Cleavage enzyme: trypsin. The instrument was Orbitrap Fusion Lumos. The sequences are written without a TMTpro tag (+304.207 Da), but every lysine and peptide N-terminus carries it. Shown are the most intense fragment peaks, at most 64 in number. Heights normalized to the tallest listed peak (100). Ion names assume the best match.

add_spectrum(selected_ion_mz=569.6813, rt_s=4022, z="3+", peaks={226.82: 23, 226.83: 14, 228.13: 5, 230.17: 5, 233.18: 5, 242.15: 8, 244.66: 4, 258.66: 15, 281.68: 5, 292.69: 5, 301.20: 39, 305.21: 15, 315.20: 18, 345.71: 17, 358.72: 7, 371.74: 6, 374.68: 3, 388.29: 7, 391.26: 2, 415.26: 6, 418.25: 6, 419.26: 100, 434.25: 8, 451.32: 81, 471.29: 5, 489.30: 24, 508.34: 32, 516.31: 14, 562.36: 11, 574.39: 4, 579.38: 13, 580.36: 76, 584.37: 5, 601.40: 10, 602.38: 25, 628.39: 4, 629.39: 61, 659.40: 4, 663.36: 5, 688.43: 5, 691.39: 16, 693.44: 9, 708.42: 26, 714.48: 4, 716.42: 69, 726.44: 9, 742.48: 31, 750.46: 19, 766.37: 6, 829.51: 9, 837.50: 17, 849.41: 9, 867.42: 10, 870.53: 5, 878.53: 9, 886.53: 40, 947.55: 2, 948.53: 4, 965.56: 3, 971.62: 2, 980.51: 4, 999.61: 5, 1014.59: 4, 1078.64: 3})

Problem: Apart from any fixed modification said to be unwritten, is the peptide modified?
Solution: No modifications to list.

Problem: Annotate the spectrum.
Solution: y1 +K = 451.32, y2 +E = 580.36, y3 +L = 693.44, y4 +G = 750.46, y5 +S = 837.50, y6 +Q = 965.56, y7 +L = 1078.64, b1 +N = 419.26, b2 +P = 516.31, b3 +I = 629.39, b4 +L = 742.48, b5 +Q = 870.53, b7 +SG = 1014.59, y2-H2O++ = 281.68, y6-H2O = 947.55, y6-NH3 = 948.53, a1 = 391.26, a3 = 601.40, a4 = 714.48, LQ internal = 242.15, tag ion = 305.21

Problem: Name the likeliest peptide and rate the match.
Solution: NPILQSGLEK (99%)

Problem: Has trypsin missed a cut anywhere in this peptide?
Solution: No.

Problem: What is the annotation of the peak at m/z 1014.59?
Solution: m/z 1014.59: b7, the first 7 residues (NPILQSG), charge 1+.

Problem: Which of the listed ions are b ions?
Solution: b1, b2, b3, b4, b5 and b7.

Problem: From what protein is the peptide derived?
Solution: RDD domain-containing protein (Bd1242, Q6MNK7), residues 354 to 363.